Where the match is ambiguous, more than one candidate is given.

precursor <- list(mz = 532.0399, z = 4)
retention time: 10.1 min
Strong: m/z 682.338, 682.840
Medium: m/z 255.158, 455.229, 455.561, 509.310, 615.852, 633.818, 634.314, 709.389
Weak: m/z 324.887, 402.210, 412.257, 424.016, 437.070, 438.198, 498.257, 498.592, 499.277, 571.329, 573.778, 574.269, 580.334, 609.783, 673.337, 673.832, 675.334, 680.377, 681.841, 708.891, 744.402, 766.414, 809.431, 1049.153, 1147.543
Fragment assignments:
y4+ 412.257
y5+ +P 509.310
y5++ 255.158
y7+ +AE 709.389
y8+ +G 766.414
y13++ 634.314
y14++ +P 682.840
y15+++ +K 498.257
b11++ 580.334
b12++ +A 615.852
b13++ +E 680.377
b14++ +G 708.891
b15++ +A 744.402
y14-H2O++ 673.832
b11-H2O++ 571.329
y15+++ 13C 498.592
Putative peptide: GRPPKPKPEATAEGAEPPAPK [99%]
Mods: none
Elemental formula: C94H153N27O29
Mass error: -1.1 ppm
Bond coverage: 10 of 20
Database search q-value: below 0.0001
Order not shown by the fragments: G1-P6, E9-T11, P18-K21

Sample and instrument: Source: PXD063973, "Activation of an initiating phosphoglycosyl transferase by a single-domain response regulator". The analysed material came from Myxococcus xanthus DK 1622. The protein sample was treated with trypsin for digestion. Setup: Orbitrap Exploris 480, HCD.